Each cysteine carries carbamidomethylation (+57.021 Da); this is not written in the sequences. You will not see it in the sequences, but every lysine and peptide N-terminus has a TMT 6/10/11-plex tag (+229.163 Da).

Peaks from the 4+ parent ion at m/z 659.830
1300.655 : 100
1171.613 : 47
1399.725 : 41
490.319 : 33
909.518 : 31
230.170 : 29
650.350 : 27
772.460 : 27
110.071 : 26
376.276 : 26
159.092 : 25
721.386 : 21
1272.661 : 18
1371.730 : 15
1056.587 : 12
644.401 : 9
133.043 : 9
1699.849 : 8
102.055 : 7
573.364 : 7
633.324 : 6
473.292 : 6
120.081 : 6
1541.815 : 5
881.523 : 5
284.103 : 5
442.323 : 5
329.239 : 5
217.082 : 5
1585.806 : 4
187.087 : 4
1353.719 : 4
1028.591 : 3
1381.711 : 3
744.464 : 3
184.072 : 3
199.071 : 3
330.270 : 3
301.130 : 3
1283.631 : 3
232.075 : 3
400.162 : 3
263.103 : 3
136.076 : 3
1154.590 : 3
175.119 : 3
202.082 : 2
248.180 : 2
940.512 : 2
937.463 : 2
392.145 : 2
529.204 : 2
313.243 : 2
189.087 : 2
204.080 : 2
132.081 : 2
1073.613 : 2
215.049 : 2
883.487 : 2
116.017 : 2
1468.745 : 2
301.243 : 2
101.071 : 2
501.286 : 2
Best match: VLMAQHFDEVWNSEACNK (prob. 99%)
Modifications: only the fixed ones | Intensity explained: 93% | Backbone bonds with an ion: 16 of 17 | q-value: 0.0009 | Neutral mass: 2635.291 Da
Explained peaks:
1300.655 : 100 [b9]
1171.613 : 47 [b8]
1399.725 : 41 [b10]
490.319 : 33 [y2]
909.518 : 31 [b6]
230.170 : 29 [cleaved tag]
650.350 : 27 [y3]
772.460 : 27 [b5]
110.071 : 26 [immonium H]
376.276 : 26 [y1]
159.092 : 25 [immonium W]
721.386 : 21 [y4]
1272.661 : 18 [a9]
1371.730 : 15 [a10]
1056.587 : 12 [b7]
644.401 : 9 [b4]
133.043 : 9 [immonium C(cam)]
1699.849 : 8 [b12]
102.055 : 7 [immonium E]
573.364 : 7 [b3]
633.324 : 6 [y3-NH3]
473.292 : 6 [y2-NH3]
120.081 : 6 [immonium F]
1541.815 : 5 [?]
881.523 : 5 [a6]
284.103 : 5 [?]
442.323 : 5 [b2]
329.239 : 5 [b1]
217.082 : 5 [internal SE]
1585.806 : 4 [b11]
187.087 : 4 [?]
1353.719 : 4 [?]
1028.591 : 3 [a7]
1381.711 : 3 [b10-H2O]
744.464 : 3 [a5]
184.072 : 3 [internal NS-H2O]
199.071 : 3 [internal SE-H2O]
330.270 : 3 [?]
301.130 : 3 [internal WN]
1283.631 : 3 [b9-NH3]
232.075 : 3 [internal AC]
400.162 : 3 [internal HFD]
263.103 : 3 [internal FD]
136.076 : 3 [?]
1154.590 : 3 [b8-NH3]
175.119 : 3 [?]
202.082 : 2 [internal NS]
248.180 : 2 [?]
940.512 : 2 [?]
937.463 : 2 [y6]
392.145 : 2 [internal FDE]
529.204 : 2 [internal HFDE]
313.243 : 2 [?]
189.087 : 2 [internal SE-CO]
204.080 : 2 [internal AC-CO]
132.081 : 2 [?]
1073.613 : 2 [?]
215.049 : 2 [?]
883.487 : 2 [?]
116.017 : 2 [?]
1468.745 : 2 [?]
301.243 : 2 [a1]
101.071 : 2 [immonium Q]
501.286 : 2 [?]

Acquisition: The sample was taken from Homo sapiens. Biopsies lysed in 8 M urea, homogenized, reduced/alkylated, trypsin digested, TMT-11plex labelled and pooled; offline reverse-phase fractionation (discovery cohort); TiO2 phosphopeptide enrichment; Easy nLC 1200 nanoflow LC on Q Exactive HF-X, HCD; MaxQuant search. Sample details: material: esophageal biopsy; multiplexed: Barrett's esophagus, paired adjacent normal and non-Barrett's control biopsies. Enzyme: trypsin. Data were collected on Q Exactive HF-X. Fragment peaks have been charge-reduced to 1+ wherever their charge could be determined.